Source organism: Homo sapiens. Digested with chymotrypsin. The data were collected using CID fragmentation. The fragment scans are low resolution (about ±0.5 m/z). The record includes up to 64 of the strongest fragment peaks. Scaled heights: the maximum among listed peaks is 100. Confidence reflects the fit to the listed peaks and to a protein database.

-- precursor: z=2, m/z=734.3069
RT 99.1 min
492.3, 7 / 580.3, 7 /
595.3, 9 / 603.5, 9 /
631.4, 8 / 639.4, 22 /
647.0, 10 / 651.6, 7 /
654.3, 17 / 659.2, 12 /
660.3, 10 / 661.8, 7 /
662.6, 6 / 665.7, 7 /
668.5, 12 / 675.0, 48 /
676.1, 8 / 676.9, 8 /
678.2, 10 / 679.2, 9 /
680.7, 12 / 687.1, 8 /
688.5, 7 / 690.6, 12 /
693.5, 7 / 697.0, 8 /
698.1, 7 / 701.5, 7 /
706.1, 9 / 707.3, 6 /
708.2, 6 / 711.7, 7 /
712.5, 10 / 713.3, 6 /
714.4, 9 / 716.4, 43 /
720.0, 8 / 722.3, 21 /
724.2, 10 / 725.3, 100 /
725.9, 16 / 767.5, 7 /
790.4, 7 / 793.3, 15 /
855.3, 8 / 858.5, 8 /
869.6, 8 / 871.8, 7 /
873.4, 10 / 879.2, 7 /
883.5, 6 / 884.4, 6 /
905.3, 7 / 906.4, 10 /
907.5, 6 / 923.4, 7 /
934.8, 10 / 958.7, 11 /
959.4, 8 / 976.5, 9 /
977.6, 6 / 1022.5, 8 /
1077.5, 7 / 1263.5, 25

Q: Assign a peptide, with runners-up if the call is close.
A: NMQSTLDDATDAW, probability 99%

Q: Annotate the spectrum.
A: 725.3 [parent-H2O++], 1263.5 [b12+], 793.3 [y7+], 678.2 [y6+], 906.4 [y8+], 976.5 [b9+], 790.4 [b7+], 905.3 [b8+], 1077.5 [b10+], 492.3 [y4+], 977.6 [b9+ iso1], 907.5 [y8+ iso1]